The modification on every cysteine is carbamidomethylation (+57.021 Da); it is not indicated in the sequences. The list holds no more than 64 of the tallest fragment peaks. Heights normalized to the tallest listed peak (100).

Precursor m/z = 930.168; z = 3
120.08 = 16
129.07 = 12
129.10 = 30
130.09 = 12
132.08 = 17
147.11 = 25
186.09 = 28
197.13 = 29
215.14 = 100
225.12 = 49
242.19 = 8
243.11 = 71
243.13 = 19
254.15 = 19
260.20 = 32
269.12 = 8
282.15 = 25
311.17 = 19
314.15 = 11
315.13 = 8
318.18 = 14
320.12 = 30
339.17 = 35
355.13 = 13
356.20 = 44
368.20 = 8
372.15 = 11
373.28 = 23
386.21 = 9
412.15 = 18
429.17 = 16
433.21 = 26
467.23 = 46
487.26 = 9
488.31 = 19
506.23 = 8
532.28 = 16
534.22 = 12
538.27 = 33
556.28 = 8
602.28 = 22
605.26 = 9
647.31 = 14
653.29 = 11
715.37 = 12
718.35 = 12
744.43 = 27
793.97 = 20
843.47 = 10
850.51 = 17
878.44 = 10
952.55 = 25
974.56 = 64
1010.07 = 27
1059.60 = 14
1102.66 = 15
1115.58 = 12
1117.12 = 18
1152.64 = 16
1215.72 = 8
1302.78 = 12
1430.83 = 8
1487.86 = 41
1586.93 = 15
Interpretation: ELGGQADVDGFLVGGASLKPEFIDIIK
Probability: 0.99
Runners-up: none in contention
Formula: C127H202N30O40
Calculated mass: 2787.4695 Da
Backbone bonds with an ion: 17 of 26
Observed mass: 2787.482 Da
Residues the ladder does not order: E1-L2, G3-Q5, G10-F11, G15-A16, S17-L18, P20-I23
Peak identities:
120.08 = 16 imm(F)
129.07 = 12 internal-GA
129.10 = 30 y(1)-H2O
130.09 = 12 y(1)-NH3
132.08 = 17 ?
147.11 = 25 y(1)
186.09 = 28 internal-GQ
197.13 = 29 ?
215.14 = 100 a(2)
225.12 = 49 b(2)-H2O
242.19 = 8 y(2)-H2O
243.11 = 71 internal-GGQ
243.13 = 19 b(2)
254.15 = 19 ?
260.20 = 32 y(2)
269.12 = 8 ?
282.15 = 25 b(3)-H2O
311.17 = 19 ?
314.15 = 11 internal-GGQA
315.13 = 8 ?
318.18 = 14 internal-GFL
320.12 = 30 internal-DGF
339.17 = 35 b(4)-H2O
355.13 = 13 ?
356.20 = 44 internal-LGGQ
368.20 = 8 ?
372.15 = 11 internal-GQAD
373.28 = 23 y(3)
386.21 = 9 ?
412.15 = 18 ?
429.17 = 16 ?
433.21 = 26 internal-DGFL
467.23 = 46 b(5)-H2O
487.26 = 9 internal-PEFI
488.31 = 19 y(4)
506.23 = 8 ?
532.28 = 16 ?
534.22 = 12 ?
538.27 = 33 b(6)-H2O
556.28 = 8 b(6)
602.28 = 22 internal-PEFID
605.26 = 9 ?
647.31 = 14 ?
653.29 = 11 b(7)-H2O
715.37 = 12 internal-PEFIDI
718.35 = 12 ?
744.43 = 27 y(14)^2+
793.97 = 20 y(15)^2+
843.47 = 10 ?
850.51 = 17 y(16)^2+
878.44 = 10 ?
952.55 = 25 y(18)^2+
974.56 = 64 y(8)
1010.07 = 27 y(19)^2+
1059.60 = 14 y(20)^2+
1102.66 = 15 y(9)
1115.58 = 12 ?
1117.12 = 18 y(21)^2+
1152.64 = 16 y(22)^2+
1215.72 = 8 ?
1302.78 = 12 y(11)
1430.83 = 8 y(13)
1487.86 = 41 y(14)
1586.93 = 15 y(15)

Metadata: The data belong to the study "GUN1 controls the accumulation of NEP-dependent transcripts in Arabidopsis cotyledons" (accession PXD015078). Species sampled: Arabidopsis thaliana. The sample: strain: Col-0; genotype: wild type; material: seedlings (cotyledons); treatment: lincomycin; time: 6 days after sowing; extract: soluble protein fraction. Proteins were digested with trypsin. Instrument = Q Exactive.